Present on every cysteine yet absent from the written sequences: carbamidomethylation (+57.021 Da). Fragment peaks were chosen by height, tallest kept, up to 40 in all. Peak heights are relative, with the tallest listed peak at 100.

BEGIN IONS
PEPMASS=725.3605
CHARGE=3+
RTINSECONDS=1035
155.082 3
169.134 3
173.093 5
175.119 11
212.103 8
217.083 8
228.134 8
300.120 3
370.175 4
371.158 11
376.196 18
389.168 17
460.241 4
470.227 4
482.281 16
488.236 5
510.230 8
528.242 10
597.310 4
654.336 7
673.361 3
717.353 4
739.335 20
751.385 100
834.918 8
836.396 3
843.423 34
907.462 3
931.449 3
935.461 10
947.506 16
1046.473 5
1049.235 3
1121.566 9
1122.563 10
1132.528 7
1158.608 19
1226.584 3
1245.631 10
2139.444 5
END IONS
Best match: ATSEVPGSQASPNPVPGDGLHR picked at isotope +1, 90%
Elemental formula: C91H145N29O33; Calculated monoisotopic mass: 2172.0560 Da; Intensity explained: 72%; Species: Homo sapiens; Neutral mass: 2173.060 Da (M+1 peak); Order taken from the database: A1-T2, S3-E4, P6-A10, P12-N13, P14-V15, G19-H21
Fragment ions:
b(2)-H2O: 155.082
b(2): 173.093
y(1): 175.119
int. PN: 212.103
int. SE: 217.083
int. PGSQ: 370.175
b(4)-H2O: 371.158
y(7)++: 376.196
b(4): 389.168
a(5): 460.241
b(5)-H2O: 470.227
y(4): 482.281
b(5): 488.236
int. PGSQAS: 528.242
y(5): 597.310
y(6): 654.336
y(7): 751.385
y(17)++: 843.423
y(9): 947.506
y(11): 1158.608
y(12): 1245.631

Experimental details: The analysed material came from Homo sapiens. Precursors were fragmented using HCD.